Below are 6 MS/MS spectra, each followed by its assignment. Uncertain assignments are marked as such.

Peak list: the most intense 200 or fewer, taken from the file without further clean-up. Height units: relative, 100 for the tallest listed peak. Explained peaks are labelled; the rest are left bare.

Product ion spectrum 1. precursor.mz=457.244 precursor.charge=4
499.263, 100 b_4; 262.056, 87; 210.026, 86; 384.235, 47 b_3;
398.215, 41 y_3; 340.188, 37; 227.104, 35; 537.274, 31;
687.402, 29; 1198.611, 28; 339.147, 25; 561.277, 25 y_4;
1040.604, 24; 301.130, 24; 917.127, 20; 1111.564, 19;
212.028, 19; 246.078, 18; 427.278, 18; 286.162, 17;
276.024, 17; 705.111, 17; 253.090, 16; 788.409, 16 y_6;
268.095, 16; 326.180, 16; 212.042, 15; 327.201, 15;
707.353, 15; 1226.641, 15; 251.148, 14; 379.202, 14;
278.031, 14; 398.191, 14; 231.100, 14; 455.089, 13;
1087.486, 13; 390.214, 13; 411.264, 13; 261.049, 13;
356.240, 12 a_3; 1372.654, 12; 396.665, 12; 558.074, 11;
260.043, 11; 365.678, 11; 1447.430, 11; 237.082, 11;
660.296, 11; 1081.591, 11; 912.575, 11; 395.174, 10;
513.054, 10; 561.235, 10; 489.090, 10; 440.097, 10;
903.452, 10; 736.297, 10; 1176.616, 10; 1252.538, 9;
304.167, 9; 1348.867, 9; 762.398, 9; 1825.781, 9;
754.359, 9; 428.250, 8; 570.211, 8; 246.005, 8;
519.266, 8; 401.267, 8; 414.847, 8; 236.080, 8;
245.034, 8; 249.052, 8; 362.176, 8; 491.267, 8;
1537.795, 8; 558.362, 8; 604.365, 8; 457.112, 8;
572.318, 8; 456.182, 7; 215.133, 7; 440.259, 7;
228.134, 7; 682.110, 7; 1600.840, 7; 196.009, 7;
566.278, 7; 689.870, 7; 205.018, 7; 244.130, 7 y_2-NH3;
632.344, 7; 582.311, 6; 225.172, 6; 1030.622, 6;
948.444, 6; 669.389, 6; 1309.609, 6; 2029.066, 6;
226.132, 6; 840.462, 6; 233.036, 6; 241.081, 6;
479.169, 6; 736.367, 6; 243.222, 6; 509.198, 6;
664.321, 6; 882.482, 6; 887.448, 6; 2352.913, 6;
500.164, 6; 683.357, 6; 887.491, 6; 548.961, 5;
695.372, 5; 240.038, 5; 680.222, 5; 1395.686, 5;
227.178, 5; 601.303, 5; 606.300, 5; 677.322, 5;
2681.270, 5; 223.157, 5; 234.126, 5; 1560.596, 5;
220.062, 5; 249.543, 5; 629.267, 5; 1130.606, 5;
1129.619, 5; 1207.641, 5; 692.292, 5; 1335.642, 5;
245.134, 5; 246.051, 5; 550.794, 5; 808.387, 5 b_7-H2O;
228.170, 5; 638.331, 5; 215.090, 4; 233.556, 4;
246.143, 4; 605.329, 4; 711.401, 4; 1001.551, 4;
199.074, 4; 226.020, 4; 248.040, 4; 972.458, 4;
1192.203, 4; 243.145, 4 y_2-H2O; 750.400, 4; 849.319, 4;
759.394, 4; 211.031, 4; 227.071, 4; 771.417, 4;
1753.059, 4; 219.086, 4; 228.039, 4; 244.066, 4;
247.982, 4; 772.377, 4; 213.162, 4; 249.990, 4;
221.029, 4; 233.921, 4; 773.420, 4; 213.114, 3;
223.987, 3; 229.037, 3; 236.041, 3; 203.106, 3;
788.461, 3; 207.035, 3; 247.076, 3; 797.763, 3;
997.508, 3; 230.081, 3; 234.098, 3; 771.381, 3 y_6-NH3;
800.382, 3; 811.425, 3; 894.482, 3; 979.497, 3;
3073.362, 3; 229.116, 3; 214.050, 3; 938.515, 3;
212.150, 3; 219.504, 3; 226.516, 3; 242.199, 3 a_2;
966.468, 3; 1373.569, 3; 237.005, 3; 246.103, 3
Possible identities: {"RINDTPELVNLYHNK": 0.90}

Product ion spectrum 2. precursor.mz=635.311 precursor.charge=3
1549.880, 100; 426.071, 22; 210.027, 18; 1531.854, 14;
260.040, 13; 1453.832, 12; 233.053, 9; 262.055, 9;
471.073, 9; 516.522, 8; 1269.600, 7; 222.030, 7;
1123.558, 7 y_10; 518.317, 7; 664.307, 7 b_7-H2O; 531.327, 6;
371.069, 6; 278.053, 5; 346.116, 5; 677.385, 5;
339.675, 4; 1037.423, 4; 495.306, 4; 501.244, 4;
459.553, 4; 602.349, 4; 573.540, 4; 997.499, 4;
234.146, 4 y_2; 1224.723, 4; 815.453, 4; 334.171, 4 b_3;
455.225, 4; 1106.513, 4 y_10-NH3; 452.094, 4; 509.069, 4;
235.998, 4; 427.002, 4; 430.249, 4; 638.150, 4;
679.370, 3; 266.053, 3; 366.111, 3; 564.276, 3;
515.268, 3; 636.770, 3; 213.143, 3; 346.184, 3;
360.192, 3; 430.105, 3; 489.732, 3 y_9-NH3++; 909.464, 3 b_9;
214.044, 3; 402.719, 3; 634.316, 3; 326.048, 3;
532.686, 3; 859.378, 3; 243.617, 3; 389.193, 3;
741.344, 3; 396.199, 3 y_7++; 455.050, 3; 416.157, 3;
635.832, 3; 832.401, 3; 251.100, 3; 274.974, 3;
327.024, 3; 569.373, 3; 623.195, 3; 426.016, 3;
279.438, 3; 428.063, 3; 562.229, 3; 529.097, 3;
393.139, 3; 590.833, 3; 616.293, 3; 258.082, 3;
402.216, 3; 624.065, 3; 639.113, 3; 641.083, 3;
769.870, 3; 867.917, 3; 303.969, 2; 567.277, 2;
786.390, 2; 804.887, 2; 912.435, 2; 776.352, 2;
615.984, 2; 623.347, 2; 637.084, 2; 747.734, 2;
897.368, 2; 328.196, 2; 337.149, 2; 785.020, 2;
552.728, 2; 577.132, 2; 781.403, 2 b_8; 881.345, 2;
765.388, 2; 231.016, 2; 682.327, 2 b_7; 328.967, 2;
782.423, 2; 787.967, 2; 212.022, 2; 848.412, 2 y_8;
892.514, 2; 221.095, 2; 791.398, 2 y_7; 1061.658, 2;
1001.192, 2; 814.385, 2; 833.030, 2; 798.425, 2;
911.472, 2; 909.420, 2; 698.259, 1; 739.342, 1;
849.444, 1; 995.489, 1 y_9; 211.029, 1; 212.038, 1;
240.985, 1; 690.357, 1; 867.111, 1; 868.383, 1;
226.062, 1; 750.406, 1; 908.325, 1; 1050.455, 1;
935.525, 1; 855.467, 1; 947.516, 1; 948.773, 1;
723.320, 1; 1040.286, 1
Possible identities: {"GLYGGSFVQFGNNISESK": 0.90}

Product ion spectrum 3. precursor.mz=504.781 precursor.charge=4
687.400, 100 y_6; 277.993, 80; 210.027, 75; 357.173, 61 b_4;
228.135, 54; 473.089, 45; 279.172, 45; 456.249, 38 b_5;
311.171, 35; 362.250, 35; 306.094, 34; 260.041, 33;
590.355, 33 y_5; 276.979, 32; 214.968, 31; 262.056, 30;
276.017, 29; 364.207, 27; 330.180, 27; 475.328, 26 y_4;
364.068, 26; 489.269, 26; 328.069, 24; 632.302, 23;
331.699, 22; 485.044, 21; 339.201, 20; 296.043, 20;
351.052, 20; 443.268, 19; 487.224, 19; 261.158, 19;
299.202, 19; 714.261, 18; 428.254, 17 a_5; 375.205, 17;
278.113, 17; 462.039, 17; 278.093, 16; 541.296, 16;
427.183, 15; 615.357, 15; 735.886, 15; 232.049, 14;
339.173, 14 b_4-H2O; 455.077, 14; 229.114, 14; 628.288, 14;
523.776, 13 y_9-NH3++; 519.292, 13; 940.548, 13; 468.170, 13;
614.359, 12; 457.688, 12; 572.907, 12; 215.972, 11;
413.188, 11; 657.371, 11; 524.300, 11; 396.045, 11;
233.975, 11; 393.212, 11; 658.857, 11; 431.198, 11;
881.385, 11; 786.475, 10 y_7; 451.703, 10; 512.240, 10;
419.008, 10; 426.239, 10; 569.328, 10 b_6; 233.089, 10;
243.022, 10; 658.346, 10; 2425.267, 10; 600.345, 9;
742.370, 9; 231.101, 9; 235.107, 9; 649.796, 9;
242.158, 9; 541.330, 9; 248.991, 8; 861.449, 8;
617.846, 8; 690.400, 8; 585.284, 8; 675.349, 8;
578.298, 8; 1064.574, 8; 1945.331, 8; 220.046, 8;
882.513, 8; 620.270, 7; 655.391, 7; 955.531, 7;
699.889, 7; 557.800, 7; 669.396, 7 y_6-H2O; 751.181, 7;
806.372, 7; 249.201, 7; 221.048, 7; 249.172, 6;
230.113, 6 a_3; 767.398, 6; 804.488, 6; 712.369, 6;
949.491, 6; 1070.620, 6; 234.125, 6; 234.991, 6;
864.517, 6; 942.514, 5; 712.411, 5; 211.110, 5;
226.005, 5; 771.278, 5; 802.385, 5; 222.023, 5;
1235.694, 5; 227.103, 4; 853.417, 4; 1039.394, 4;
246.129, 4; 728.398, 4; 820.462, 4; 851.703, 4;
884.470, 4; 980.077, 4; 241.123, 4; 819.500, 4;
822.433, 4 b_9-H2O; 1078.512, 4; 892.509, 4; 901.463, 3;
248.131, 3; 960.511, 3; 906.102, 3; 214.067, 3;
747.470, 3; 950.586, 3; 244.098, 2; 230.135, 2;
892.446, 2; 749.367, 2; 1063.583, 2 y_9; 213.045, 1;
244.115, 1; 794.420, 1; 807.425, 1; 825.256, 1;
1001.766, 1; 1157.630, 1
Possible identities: {"EGAVVIDVGINYVPDISKK": 0.90}

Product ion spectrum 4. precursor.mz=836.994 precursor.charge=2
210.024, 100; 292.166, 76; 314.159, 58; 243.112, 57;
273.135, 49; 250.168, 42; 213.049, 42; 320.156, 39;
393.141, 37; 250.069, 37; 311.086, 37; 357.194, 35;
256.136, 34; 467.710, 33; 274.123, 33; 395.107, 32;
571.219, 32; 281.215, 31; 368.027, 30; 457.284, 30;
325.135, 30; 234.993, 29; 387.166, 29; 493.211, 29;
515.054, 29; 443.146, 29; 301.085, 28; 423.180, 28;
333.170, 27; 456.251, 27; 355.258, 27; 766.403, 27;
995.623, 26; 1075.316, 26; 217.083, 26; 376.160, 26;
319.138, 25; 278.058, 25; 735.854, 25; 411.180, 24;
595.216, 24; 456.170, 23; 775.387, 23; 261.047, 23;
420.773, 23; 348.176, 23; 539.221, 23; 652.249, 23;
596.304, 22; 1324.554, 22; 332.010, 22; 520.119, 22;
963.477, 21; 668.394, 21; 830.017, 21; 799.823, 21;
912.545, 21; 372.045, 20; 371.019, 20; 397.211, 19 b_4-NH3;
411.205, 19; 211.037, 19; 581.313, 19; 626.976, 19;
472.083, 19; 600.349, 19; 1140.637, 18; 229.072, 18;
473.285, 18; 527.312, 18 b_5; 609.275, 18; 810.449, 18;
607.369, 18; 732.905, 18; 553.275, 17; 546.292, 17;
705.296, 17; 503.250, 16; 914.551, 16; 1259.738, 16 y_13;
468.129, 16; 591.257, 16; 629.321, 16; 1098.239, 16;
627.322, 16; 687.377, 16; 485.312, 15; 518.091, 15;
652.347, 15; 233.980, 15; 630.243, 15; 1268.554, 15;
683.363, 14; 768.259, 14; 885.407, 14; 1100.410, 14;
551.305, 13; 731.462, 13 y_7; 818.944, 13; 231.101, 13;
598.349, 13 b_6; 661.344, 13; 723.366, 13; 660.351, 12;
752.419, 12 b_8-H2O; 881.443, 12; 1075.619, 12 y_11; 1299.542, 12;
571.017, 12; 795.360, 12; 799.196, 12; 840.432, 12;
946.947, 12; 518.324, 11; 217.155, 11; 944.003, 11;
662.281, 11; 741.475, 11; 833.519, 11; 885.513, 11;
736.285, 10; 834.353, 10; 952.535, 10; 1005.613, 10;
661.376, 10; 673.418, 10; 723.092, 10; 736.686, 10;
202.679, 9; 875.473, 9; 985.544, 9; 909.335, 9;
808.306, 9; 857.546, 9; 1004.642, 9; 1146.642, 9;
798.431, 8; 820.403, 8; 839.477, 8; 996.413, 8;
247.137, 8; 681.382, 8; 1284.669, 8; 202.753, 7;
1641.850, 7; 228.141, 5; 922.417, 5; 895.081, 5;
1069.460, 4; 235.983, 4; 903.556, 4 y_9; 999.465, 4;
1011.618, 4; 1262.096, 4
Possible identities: {"VLSNLAATATGLITTVK": 0.60}

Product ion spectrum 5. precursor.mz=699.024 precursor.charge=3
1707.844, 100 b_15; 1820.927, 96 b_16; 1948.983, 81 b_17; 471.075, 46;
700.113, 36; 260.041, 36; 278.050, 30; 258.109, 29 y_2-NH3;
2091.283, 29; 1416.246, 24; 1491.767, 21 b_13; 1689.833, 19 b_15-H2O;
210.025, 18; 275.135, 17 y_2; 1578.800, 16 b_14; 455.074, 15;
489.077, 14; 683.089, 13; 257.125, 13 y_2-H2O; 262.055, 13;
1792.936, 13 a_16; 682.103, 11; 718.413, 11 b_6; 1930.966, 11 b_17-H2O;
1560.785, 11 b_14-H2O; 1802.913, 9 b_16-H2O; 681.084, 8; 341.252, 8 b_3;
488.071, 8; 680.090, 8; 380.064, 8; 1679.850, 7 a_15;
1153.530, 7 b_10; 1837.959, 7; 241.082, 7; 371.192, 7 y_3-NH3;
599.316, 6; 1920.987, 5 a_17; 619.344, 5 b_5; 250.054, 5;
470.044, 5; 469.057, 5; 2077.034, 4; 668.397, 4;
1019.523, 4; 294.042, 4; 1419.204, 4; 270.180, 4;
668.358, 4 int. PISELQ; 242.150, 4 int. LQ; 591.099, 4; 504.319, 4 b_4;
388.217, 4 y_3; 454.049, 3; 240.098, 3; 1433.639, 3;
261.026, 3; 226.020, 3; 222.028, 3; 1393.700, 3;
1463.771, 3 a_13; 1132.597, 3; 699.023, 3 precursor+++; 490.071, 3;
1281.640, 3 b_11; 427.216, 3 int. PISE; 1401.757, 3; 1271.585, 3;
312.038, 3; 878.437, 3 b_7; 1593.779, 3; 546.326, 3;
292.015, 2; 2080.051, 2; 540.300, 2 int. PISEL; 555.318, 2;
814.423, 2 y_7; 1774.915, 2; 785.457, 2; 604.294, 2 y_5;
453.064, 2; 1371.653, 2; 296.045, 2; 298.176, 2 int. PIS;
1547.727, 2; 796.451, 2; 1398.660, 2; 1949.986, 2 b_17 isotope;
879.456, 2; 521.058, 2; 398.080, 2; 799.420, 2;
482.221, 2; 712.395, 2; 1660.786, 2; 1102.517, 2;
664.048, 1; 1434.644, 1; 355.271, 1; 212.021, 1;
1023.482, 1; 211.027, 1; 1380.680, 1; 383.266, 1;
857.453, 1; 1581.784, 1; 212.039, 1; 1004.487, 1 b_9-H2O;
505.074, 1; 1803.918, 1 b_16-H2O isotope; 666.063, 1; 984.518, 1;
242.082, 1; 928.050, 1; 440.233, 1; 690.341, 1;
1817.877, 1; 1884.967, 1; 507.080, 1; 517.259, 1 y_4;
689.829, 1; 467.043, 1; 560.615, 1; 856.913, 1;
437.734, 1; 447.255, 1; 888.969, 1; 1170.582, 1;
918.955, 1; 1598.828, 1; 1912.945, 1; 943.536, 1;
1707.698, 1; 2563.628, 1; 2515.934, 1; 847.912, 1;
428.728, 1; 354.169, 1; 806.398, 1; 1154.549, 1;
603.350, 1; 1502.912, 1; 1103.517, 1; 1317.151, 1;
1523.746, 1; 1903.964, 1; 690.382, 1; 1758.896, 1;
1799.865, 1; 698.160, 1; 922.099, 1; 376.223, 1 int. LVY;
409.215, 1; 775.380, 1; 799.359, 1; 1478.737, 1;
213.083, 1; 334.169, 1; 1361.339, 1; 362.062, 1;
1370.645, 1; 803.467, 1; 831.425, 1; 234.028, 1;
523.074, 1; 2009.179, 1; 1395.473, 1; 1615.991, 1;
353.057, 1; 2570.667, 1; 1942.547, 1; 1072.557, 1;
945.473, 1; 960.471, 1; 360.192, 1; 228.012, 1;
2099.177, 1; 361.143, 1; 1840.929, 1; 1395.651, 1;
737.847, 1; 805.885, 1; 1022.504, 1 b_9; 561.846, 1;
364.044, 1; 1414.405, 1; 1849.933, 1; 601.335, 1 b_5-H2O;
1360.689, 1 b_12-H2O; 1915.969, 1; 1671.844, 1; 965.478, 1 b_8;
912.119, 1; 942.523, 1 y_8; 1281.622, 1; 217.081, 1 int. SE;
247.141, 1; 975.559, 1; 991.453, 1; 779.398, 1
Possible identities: {"KLVYDVC[Carbamidomethyl]SGMKPISELQQ": 0.99}

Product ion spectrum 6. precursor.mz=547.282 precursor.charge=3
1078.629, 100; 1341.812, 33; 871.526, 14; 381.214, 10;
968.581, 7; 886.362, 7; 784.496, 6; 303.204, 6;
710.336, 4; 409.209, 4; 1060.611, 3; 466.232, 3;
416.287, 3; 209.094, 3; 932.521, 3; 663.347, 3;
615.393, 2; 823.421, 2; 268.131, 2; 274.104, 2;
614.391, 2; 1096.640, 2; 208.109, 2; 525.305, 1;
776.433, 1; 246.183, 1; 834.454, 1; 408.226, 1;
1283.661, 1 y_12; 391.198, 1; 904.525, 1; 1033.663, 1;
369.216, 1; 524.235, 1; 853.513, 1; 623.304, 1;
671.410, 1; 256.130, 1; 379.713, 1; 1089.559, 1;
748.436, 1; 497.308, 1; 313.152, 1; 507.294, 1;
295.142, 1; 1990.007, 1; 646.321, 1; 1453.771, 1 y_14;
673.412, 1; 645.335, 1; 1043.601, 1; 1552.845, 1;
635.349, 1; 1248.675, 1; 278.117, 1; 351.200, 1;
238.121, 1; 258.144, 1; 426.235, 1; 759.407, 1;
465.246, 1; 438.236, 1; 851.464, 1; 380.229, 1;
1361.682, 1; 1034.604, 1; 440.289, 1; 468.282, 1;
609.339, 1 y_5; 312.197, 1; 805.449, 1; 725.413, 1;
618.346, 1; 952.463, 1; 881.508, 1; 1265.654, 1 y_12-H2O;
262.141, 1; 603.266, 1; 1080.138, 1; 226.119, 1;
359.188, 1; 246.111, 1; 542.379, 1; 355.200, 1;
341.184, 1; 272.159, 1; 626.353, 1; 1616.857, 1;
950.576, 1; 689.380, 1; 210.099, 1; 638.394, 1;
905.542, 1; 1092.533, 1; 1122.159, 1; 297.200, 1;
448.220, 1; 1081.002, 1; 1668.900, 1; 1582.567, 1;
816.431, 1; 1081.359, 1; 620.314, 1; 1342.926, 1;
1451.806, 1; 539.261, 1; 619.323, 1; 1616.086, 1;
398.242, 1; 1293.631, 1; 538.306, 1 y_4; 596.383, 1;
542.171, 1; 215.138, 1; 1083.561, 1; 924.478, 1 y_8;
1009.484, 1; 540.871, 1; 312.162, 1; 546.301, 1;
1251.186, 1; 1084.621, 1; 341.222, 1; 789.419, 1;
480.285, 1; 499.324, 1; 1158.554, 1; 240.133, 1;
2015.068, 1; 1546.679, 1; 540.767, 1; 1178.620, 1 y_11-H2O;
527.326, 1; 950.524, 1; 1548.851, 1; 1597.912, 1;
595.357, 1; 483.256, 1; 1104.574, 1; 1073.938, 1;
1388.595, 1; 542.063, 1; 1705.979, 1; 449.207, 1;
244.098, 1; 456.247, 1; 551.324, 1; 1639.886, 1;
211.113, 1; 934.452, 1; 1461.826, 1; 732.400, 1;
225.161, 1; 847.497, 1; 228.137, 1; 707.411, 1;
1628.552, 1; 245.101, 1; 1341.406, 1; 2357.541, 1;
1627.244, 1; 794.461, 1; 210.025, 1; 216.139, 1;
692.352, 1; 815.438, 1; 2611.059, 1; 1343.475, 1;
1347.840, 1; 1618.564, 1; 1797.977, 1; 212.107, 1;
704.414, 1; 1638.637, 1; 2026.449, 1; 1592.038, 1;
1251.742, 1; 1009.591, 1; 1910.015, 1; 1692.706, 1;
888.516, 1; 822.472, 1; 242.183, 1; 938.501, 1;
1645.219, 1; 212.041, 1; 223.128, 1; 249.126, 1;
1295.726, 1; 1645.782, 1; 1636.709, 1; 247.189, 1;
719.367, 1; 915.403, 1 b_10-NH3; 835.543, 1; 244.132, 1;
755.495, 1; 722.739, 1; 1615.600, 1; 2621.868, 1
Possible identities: {"DAGISSGKESVASYLR": 0.60}

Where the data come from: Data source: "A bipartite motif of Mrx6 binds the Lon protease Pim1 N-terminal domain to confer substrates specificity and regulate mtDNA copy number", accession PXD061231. This sample is of Saccharomyces cerevisiae origin. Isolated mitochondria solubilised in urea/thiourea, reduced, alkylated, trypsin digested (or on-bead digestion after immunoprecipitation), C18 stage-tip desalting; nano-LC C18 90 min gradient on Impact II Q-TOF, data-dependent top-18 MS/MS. enzyme=trypsin. Source instrument: impact II. Where isotope peaks gave a fragment's charge, it was converted to its singly charged m/z.